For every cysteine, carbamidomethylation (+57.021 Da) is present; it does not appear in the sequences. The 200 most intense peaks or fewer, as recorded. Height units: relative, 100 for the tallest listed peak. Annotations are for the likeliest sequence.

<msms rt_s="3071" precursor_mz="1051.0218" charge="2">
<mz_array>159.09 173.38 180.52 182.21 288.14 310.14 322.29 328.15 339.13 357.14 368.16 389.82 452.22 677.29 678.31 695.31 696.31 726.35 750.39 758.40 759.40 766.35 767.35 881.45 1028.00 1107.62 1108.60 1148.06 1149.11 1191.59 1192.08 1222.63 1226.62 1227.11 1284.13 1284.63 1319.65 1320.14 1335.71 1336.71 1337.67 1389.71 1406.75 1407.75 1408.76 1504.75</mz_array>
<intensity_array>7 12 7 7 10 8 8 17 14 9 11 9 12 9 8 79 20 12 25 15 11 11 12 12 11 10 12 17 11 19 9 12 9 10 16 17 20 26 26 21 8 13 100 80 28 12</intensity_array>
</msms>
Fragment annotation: y2 at 368.16 | y5 at 695.31 | y6 at 766.35 | b7 at 750.39 | b10 at 1107.62 | b11 at 1222.63 | b12 at 1335.71 | b13 at 1406.75 | y5-H2O at 677.29 | b13-NH3 at 1389.71 | int(TW) at 288.14 | int(PET-H2O) at 310.14 | int(PET) at 328.15 | imm W at 159.09 | y5 isotope at 696.31 | b12 isotope at 1336.71 | b13 isotope at 1407.75 | b13 2nd isotope at 1408.76
Hits:
1. LHGVTQNPFLDLAPETWY, 90%
Modified residues: none; Formula: C99H141N23O28; Monoisotopic mass: 2100.0316 Da; Precursor mass error: -1.2 ppm; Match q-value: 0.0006; From protein: Bacterial extracellular solute-binding protein (FEAC_09250, A0A0D8FVB3); Termini: one end was not made by the enzyme; Order not fixed by the main ion series: L1-N7, P8-L10, P14-T16, W17-Y18

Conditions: Sample: Ferrimicrobium acidiphilum DSM 19497. Recorded for this sample: strain: DSM 19497; material: cells. Proteins were cut into peptides with trypsin. Mass spectrometer Orbitrap Fusion, fragmentation HCD.